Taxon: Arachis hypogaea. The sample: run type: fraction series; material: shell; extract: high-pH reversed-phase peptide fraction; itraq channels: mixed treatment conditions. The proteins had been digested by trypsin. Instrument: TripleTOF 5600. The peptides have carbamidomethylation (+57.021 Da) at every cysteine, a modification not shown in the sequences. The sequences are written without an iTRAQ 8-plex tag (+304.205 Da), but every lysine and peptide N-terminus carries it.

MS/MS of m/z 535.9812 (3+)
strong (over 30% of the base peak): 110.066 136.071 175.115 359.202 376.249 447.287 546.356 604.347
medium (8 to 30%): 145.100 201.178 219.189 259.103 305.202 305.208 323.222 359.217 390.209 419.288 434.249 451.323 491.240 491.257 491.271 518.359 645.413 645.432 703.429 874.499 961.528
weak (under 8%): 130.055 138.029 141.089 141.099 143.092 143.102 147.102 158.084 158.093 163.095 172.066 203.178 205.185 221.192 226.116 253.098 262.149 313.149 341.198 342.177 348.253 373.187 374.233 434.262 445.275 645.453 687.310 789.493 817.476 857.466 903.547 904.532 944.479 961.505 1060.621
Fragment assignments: 158.09 (y(1)-NH3), 259.10 (int(SGN)), 348.25 (a(1)), 373.19 (y(3)-NH3), 376.25 (b(1)), 390.21 (y(3)), 419.29 (a(2)), 447.29 (b(2)), 491.26 (y(4)), 518.36 (a(3)), 546.36 (b(3)), 604.35 (y(5)), 944.48 (y(9)-NH3), 961.51 (y(9))
Call: AAVVSGNVLTSQR - secure, 99%
PTMs: only the fixed ones | Chemical formula: C61[13C]7H120N21[15N]O22 | Error: +4.0 ppm | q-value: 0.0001 | Residues the ladder does not order: S5-V8, S11-R13